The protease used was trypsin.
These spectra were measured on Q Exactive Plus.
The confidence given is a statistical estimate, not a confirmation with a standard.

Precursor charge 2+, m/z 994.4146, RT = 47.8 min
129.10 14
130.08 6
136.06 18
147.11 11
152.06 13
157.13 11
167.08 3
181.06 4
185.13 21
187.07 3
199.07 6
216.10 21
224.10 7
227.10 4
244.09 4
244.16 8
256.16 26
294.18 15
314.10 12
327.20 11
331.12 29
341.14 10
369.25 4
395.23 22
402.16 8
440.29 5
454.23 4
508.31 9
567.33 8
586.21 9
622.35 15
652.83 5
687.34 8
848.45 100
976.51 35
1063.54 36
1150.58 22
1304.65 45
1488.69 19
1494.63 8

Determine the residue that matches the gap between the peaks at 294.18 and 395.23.
Observed difference: 101.05. Matching residue: threonine (T). Residue mass: 101.05.

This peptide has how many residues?
19 residues in total.

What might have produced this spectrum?
SQDADS(ph)PGSSGAPENLTFK 99%

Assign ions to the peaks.
129.10  y1-H2O
130.08  y1-NH3
147.11  y1
187.07  int DA
199.07  b2-NH3
216.10  b2
227.10  int PE
244.09  int QD
294.18  y2
314.10  b3-NH3
331.12  b3
341.14  int PEN
395.23  y3
402.16  b4
454.23  int PENL
508.31  y4
586.21  b6-H3PO4
622.35  y5
652.83  y13^2+
687.34  y14-H3PO4^2+
848.45  y7
976.51  y9
1063.54  y10
1150.58  y11
1304.65  y13
1488.69  y15-H3PO4

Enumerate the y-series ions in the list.
y1, y2, y3, y4, y5, y7, y9, y10, y11 and y13.

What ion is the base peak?
Identity of m/z 848.45: y7 - the last 7 residues (PENLTFK), charge 1+.

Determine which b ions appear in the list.
b2, b3 and b4.